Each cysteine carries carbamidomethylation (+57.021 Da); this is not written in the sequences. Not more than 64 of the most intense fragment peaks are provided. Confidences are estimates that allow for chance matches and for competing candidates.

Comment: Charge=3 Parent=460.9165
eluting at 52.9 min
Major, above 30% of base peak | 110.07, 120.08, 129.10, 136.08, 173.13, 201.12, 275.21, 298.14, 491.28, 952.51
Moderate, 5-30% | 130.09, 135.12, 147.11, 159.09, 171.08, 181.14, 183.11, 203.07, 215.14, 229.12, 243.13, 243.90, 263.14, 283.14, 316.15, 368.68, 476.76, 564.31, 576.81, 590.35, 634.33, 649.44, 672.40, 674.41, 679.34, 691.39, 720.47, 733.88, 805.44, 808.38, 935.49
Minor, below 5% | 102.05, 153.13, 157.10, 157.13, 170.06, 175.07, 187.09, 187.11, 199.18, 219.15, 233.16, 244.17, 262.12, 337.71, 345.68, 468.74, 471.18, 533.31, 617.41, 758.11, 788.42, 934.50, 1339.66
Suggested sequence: IDSLFNTVTDKK
Match confidence: very strong, 99%
Modified residues: none | Monoisotopic mass: 1379.7296 Da | Precursor error: -1.4 ppm | Protein's organism: Homo sapiens
Fragment assignments: immonium F = 120.08, y1-H2O = 129.10, y1-NH3 = 130.09, y1 = 147.11, int. DS-CO = 175.07, y3-NH3²⁺ = 187.11, a2 = 201.12, int. DS = 203.07, b2 = 229.12, int. FN = 262.12, y2 = 275.21, b3-H2O = 298.14, b3 = 316.15, y8²⁺ = 476.76, y4 = 491.28, y10²⁺ = 576.81, y5 = 590.35, y11²⁺ = 634.33, y6 = 691.39, y7 = 805.44, y8-H2O = 934.50, y8-NH3 = 935.49, y8 = 952.51

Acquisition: Sample origin: Homo sapiens. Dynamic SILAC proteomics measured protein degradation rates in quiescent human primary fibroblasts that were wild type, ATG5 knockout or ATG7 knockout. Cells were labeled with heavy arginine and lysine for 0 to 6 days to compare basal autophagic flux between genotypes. Acquired with HCD fragmentation.